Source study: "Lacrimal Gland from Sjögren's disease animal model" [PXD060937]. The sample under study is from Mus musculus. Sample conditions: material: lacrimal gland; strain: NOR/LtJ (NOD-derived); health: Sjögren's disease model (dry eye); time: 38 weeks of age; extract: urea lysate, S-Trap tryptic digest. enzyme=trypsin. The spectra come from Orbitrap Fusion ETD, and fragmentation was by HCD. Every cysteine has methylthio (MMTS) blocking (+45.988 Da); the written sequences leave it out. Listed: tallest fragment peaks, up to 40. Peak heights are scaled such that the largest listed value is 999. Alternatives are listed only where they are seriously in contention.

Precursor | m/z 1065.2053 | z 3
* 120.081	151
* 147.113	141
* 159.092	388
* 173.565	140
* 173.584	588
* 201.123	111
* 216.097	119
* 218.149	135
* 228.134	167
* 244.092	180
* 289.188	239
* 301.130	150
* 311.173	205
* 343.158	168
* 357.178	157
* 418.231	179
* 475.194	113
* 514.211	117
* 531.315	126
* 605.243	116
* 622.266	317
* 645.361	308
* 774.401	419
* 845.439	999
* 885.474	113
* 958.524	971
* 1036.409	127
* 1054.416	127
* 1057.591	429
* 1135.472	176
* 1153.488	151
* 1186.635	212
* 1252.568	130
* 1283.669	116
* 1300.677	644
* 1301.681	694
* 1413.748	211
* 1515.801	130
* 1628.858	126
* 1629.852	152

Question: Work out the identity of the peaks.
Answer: imm(F) = 120.08, y1 = 147.11, imm(W) = 159.09, y2-NH3 = 201.12, internal NT = 216.10, y2 = 218.15, internal LN = 228.13, internal NE = 244.09, y3 = 289.19, internal WN = 301.13, internal INE = 357.18, y4 = 418.23, b4 = 475.19, y5 = 531.32, b5-NH3 = 605.24, b5 = 622.27, y6 = 645.36, y7 = 774.40, y8 = 845.44, y9 = 958.52, b9-H2O = 1036.41, b9 = 1054.42, y10 = 1057.59, b10-H2O = 1135.47, b10 = 1153.49, y11 = 1186.64, y12 = 1300.68, y12 iso1 = 1301.68, y15 = 1628.86, y15 iso1 = 1629.85

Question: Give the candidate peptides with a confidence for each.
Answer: SSWNFSEDTVVSILNTINEVIAENLEAAK
Conf.: 99%

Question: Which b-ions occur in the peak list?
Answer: b4, b5, b9 and b10.

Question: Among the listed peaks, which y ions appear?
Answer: y1, y2, y3, y4, y5, y6, y7, y8, y9, y10, y11, y12 and y15.

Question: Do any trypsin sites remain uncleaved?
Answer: None were missed.